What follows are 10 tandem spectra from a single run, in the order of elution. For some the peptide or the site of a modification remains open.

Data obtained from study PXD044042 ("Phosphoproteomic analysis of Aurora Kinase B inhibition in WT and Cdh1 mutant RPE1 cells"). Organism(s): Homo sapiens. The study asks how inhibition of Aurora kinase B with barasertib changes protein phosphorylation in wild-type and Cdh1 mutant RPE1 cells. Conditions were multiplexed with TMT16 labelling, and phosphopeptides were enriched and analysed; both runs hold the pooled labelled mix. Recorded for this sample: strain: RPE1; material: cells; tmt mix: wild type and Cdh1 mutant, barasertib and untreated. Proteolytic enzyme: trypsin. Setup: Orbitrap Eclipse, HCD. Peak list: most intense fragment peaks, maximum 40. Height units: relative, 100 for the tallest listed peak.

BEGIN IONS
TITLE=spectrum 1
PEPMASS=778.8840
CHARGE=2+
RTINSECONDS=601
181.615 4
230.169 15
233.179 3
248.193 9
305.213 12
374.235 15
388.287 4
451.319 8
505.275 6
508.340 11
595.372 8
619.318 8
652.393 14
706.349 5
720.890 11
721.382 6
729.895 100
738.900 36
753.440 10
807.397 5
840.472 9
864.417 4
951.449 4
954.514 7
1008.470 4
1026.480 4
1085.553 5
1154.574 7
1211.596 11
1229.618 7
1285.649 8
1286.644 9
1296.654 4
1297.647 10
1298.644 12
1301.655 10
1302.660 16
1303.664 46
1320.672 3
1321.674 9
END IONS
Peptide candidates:
1. (tmtpro)-S(ph)MNSTGSGK(tmtpro) | 99%
Modifications: a TMTpro tag on the N-terminus, phosphorylation on S1 and a TMTpro tag on K9 | Elemental formula: C48[13C]14H108N13[15N]4O24PS | Theoretical neutral mass: 1555.7563 Da | Source protein: Protein ITPRID2 (ITPRID2, P28290) | Residues: 153-161 | Organism: Homo sapiens | Precursor neutral mass: 1555.753 Da | Order taken from the database: none
Labelled peaks: 729.895 [precursor-H3PO4++], 652.393 [y4], 305.213 [tag ion], 508.340 [y2], 753.440 [y5], 840.472 [y6], 619.318 [b3-H3PO4], 451.319 [y1], 595.372 [y3], 954.514 [y7], 505.275 [b2-H3PO4], 1085.553 [y8], 807.397 [b5-H3PO4], 706.349 [b4-H3PO4], 951.449 [b7-H3PO4], 1008.470 [b8-H3PO4], 864.417 [b6-H3PO4]

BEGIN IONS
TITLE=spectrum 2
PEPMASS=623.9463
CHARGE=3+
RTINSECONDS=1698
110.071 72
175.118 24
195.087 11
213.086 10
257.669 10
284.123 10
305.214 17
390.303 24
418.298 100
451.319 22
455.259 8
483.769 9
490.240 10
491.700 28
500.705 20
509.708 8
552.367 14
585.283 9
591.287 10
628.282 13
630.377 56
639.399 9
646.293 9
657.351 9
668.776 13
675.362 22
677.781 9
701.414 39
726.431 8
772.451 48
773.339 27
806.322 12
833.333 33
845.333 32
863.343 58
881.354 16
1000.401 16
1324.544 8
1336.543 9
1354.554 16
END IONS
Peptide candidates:
1. (tmtpro)-IPDAAHGC(cam)SS(ph)WER | 65%
2. (tmtpro)-IPDAAHGC(cam)S(ph)SWER | 30%
Positional isomers that this scan does not fully resolve.
Source protein: Uncharacterized protein C8orf58 (C8orf58, Q8NAV2) | Residues: 36-48 | Organism: Homo sapiens | Precursor neutral mass: 1868.817 Da
Labelled peaks (first sequence): 418.298 [b1], 110.071 [immonium H], 863.343 [y7-H3PO4], 630.377 [b3], 772.451 [b5], 701.414 [b4], 175.118 [y1], 390.303 [a1], 500.705 [y8-H3PO4++], 305.214 [tag ion], 1354.554 [y12-H3PO4], 1000.401 [y8-H3PO4], 806.322 [y6-H3PO4], 195.087 [int HG], 284.123 [int PDA], 213.086 [int PD], 591.287 [precursor-H3PO4+++], 490.240 [y3], 677.781 [y12-H3PO4++], 483.769 [b7++], 646.293 [y5-H3PO4], 455.259 [b6++]

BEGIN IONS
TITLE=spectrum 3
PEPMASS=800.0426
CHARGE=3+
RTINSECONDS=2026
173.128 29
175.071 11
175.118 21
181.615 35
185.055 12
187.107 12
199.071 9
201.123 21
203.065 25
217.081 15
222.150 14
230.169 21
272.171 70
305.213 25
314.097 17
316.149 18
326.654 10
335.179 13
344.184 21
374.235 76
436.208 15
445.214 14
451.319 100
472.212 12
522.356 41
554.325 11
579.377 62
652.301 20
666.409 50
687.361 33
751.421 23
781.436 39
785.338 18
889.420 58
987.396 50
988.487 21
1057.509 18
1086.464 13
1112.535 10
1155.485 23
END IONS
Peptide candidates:
1. (tmtpro)-S(ph)PTDSDVSLDSEDSGAK(tmtpro) | 99%
Modifications: a TMTpro tag on the N-terminus, phosphorylation on S1 and a TMTpro tag on K17 | Elemental formula: C83[13C]14H159N20[15N]4O43P | Theoretical neutral mass: 2397.1082 Da | Source protein: Isoform 2 of Synaptopodin (SYNPO, Q8N3V7-2) | Residues: 854-870 | Organism: Homo sapiens | Precursor neutral mass: 2397.106 Da | Order taken from the database: P2-D4, S5-D6, S8-L9, D10-E12
Labelled peaks: 451.319 [y1], 579.377 [y3], 889.420 [b6-H3PO4], 666.409 [y4], 987.396 [b6], 522.356 [y2], 781.436 [y5], 687.361 [b4-H3PO4], 173.128 [int SL-CO], 203.065 [int DS], 305.213 [tag ion], 1155.485 [b8-H2O], 988.487 [b7-H3PO4], 201.123 [int SL], 652.301 [b3-H2O], 785.338 [b4], 316.149 [int SLD], 217.081 [int TD], 1086.464 [b7], 185.055 [int DS-H2O], 187.107 [int VS], 472.212 [b1], 175.071 [int DS-CO], 1112.535 [y8], 199.071 [int TD-H2O]

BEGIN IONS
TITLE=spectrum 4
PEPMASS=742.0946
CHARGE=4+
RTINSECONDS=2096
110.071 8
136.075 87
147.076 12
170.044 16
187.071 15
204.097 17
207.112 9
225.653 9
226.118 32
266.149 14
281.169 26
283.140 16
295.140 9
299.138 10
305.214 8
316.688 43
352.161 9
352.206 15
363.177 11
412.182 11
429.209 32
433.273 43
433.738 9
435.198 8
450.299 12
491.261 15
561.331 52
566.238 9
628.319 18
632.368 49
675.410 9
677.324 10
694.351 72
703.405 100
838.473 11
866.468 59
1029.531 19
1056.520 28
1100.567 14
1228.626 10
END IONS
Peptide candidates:
1. (tmtpro)-QQAAYYAQTS(ph)PQGMPQHPPAPQGQ | 90%
2. (tmtpro)-QQAAYYAQT(ph)SPQGMPQHPPAPQGQ | 10%
Positional isomers that this scan does not fully resolve.
Modifications: a TMTpro tag on the N-terminus and phosphorylation on S10 | Elemental formula: C120[13C]7H191N34[15N]2O42PS | Theoretical neutral mass: 2964.3550 Da | Source protein: Far upstream element-binding protein 1 (FUBP1, Q96AE4) | Residues: 621-644 | Organism: Homo sapiens | Precursor neutral mass: 2964.349 Da | Order taken from the database: T9-M14, P15-H17, P18-A20, P21-Q22
Labelled peaks (first sequence): 703.405 [b4], 136.075 [immonium Y], 694.351 [y7], 866.468 [b5], 561.331 [b2], 632.368 [b3], 433.273 [b1], 429.209 [y4], 226.118 [int PQ], 1056.520 [y10], 1029.531 [b6], 628.319 [int PQHPPA], 204.097 [y2], 283.140 [int PQG], 491.261 [int PPAPQ], 187.071 [y2-NH3], 1100.567 [b7], 266.149 [int PPA], 147.076 [y1], 412.182 [y4-NH3], 363.177 [int PQH], 838.473 [a5], 1228.626 [b8], 677.324 [y7-NH3], 675.410 [a4], 110.071 [immonium H], 305.214 [tag ion]

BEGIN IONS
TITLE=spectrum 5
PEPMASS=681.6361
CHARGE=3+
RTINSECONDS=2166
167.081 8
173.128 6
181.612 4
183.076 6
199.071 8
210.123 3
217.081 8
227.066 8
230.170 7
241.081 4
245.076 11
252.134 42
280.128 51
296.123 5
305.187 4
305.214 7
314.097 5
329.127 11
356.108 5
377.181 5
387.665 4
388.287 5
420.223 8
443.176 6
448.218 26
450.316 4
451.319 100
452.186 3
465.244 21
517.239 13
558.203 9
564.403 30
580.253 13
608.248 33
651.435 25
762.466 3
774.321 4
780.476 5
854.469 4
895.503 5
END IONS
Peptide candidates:
1. (ac)-AS(ph)PPAC(cam)PSEEDESLK(tmtpro) | 99%
Modifications: acetylation on the N-terminus, phosphorylation on S2, carbamidomethylation on C6 and a TMTpro tag on K15 | Elemental formula: C76[13C]7H133N18[15N]2O35PS | Theoretical neutral mass: 2041.8876 Da | Source protein: cAMP-dependent protein kinase type I-beta regulatory subunit (PRKAR1B, P31321) | Residues: 2-16 | Organism: Homo sapiens | Precursor neutral mass: 2041.886 Da | Order taken from the database: A1-E10
Labelled peaks: 451.319 [y1], 280.128 [b3-H3PO4], 608.248 [b6-H3PO4], 564.403 [y2], 448.218 [b5-H3PO4], 651.435 [y3], 245.076 [int ED], 329.127 [int PAC(cam)], 558.203 [int PSEED], 199.071 [int SE-H2O], 217.081 [int SE], 227.066 [int ED-H2O], 305.214 [tag ion], 183.076 [b2-H3PO4], 443.176 [int PSEE], 780.476 [y4], 377.181 [b4-H3PO4], 895.503 [y5], 762.466 [y4-H2O]

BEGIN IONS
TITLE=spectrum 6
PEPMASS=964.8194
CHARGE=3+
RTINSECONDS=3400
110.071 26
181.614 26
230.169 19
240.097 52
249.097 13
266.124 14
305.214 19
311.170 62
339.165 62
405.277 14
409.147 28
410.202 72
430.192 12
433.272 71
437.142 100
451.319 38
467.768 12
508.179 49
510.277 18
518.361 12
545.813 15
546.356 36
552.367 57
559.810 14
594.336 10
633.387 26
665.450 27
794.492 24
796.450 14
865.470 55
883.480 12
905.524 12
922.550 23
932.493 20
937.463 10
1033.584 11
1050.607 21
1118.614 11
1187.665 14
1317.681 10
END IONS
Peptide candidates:
1. (tmtpro)-QISYS(ph)PGVC(cam)SIEHQQEITK(tmtpro) | 98%
Modifications: a TMTpro tag on the N-terminus, phosphorylation on S5, carbamidomethylation on C9 and a TMTpro tag on K19 | Elemental formula: C110[13C]14H201N28[15N]4O42PS | Theoretical neutral mass: 2891.4386 Da | Source protein: Serine/threonine-protein kinase MRCK alpha (CDC42BPA, Q5VT25) | Residues: 670-688 | Organism: Homo sapiens | Precursor neutral mass: 2891.436 Da | Order taken from the database: S5-E12
Labelled peaks: 433.272 [b1], 552.367 [y2], 865.470 [b5-H3PO4], 451.319 [y1], 546.356 [b2], 665.450 [y3], 110.071 [immonium H], 633.387 [b3], 794.492 [y4], 922.550 [y5], 1050.607 [y6], 305.214 [tag ion], 796.450 [b4], 266.124 [int HQ], 405.277 [a1], 1187.665 [y7], 518.361 [a2], 905.524 [y5-NH3], 1118.614 [b8-H3PO4], 1033.584 [y6-NH3], 594.336 [y7++]

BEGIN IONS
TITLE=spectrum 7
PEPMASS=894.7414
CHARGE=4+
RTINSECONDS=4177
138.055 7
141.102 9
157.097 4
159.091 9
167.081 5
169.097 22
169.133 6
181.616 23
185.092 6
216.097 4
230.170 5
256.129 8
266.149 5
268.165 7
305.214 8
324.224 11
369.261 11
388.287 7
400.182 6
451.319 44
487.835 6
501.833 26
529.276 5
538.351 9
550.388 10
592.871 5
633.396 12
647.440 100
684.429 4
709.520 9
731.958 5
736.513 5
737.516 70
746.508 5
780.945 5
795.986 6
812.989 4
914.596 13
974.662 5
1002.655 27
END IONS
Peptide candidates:
1. (tmtpro)-K(tmtpro)PPAPPS(ph)PVQSQSPSTNWSPAVPVK(tmtpro) | 75%
2. (tmtpro)-K(tmtpro)PPAPPSPVQSQSPSTNWS(ph)PAVPVK(tmtpro) | 5%
3. none of these | 20%
Positional isomers that this scan does not fully resolve.
Precursor neutral mass: 3574.936 Da
Labelled peaks (first sequence): 647.440 [y3], 737.516 [b1], 451.319 [y1], 1002.655 [b4], 501.833 [b4++], 169.097 [int PA], 914.596 [y6], 633.396 [b7-H3PO4++], 369.261 [b1++], 324.224 [y3++], 550.388 [y2], 141.102 [int PA-CO], 159.091 [immonium W], 709.520 [a1], 305.214 [tag ion], 256.129 [int SPA], 268.165 [int PAV], 185.092 [int SP], 400.182 [int SQSP], 746.508 [y4], 974.662 [a4], 266.149 [int PPA], 167.081 [int SP-H2O], 157.097 [int SP-CO], 216.097 [int QS]

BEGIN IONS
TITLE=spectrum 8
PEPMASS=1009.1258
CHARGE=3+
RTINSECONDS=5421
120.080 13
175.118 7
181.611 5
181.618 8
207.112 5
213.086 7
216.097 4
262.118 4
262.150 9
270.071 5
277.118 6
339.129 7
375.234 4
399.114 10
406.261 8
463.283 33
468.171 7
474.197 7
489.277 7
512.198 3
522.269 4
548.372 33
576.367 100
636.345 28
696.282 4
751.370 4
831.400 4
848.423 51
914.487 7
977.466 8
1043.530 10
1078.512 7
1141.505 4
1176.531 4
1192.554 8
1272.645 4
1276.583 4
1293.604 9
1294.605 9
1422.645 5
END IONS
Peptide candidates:
1. (tmtpro)-TGIPS(ph)GDELDSFETNTEPDFNISR | 99%
Modifications: a TMTpro tag on the N-terminus and phosphorylation on S5 | Elemental formula: C120[13C]7H195N30[15N]2O51P | Theoretical neutral mass: 3024.3562 Da | Source protein: Rho guanine nucleotide exchange factor 28 (ARHGEF28, Q8N1W1) | Residues: 509-532 | Organism: Homo sapiens | Precursor neutral mass: 3024.356 Da | Order taken from the database: P4-E8, L9-F12
Labelled peaks: 576.367 [b3], 848.423 [y7], 548.372 [a3], 463.283 [b2], 636.345 [y5], 120.080 [immonium F], 1043.530 [b8-H3PO4], 1294.605 [y11 M+1], 1293.604 [y11], 262.150 [y2], 977.466 [y8], 406.261 [b1], 1192.554 [y10], 175.118 [y1], 213.086 [int PD], 474.197 [int PDFN], 489.277 [y4], 914.487 [b7-H3PO4], 1078.512 [y9], 277.118 [int FE], 1422.645 [y12], 216.097 [int TN], 375.234 [y3], 262.118 [int FN], 1276.583 [y11-NH3], 751.370 [y6], 831.400 [y7-NH3], 1141.505 [b8]

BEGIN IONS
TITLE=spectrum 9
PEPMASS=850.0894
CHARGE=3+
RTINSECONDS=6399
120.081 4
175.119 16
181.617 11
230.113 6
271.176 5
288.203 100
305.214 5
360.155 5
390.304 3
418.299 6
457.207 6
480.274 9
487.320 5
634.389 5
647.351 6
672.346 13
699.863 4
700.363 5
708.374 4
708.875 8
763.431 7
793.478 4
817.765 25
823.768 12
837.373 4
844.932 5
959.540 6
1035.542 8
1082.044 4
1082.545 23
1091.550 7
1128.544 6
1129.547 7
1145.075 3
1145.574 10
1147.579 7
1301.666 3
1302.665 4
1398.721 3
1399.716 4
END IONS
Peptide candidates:
1. (tmtpro)-LS(ph)FEASNPPFDVGRPFDLR | 99%
Modifications: a TMTpro tag on the N-terminus and phosphorylation on S2 | Elemental formula: C107[13C]7H172N27[15N]2O35P | Theoretical neutral mass: 2547.2484 Da | Source protein: Transmembrane protein 131 (TMEM131, Q92545) | Residues: 1154-1172 | Organism: Homo sapiens | Precursor neutral mass: 2547.246 Da | Order taken from the database: S2-N7, P8-D11, V12-R14, P15-D17
Labelled peaks: 288.203 [y2], 175.119 [y1], 672.346 [int PFDVGR], 480.274 [y8++], 1035.542 [b7-H3PO4], 763.431 [b4-H3PO4], 647.351 [y5], 959.540 [y8], 457.207 [int PPFD], 418.299 [b1], 487.320 [b2-H3PO4], 271.176 [y2-NH3], 305.214 [tag ion], 700.363 [y12-NH3++ M+1], 634.389 [b3-H3PO4], 360.155 [int PFD], 1082.044 [b17-H3PO4++], 699.863 [y12-NH3++], 1302.665 [y11-NH3 M+1], 708.374 [y12++], 1399.716 [y12-NH3 M+1], 120.081 [immonium F], 1398.721 [y12-NH3], 1301.666 [y11-NH3], 390.304 [a1]

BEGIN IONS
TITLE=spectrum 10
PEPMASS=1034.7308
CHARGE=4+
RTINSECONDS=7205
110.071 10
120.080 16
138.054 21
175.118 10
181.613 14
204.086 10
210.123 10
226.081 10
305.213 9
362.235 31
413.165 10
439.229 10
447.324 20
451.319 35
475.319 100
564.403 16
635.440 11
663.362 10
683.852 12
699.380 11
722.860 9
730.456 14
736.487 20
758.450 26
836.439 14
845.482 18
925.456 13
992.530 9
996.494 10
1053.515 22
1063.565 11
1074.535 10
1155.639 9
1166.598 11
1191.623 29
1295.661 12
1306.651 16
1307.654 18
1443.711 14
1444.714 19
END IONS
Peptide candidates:
1. (tmtpro)-GLPWSC(cam)S(ph)VEDVQNFLSDC(cam)TIHDGAAGVHFIYTR | 60%
2. (tmtpro)-GLPWSC(cam)SVEDVQNFLS(ph)DC(cam)TIHDGAAGVHFIYTR | 20%
3. (tmtpro)-GLPWSC(cam)SVEDVQNFLSDC(cam)T(ph)IHDGAAGVHFIYTR | 5%
4. none of these | 15%
Positional isomers that this scan does not fully resolve.
Source protein: Heterogeneous nuclear ribonucleoprotein F (HNRNPF, P52597) | Residues: 17-49 | Organism: Homo sapiens | Precursor neutral mass: 4134.894 Da
Labelled peaks (first sequence): 475.319 [b2], 362.235 [b1], 1191.623 [y11], 758.450 [b4], 447.324 [a2], 1444.714 [y13 M+1], 845.482 [b5], 1307.654 [y12 M+1], 120.080 [immonium F], 1306.651 [y12], 1443.711 [y13], 730.456 [a4], 836.439 [y6], 1063.565 [y9], 699.380 [y5], 1074.535 [b7-H3PO4], 439.229 [y3], 175.118 [y1], 110.071 [immonium H], 992.530 [y8], 305.213 [tag ion]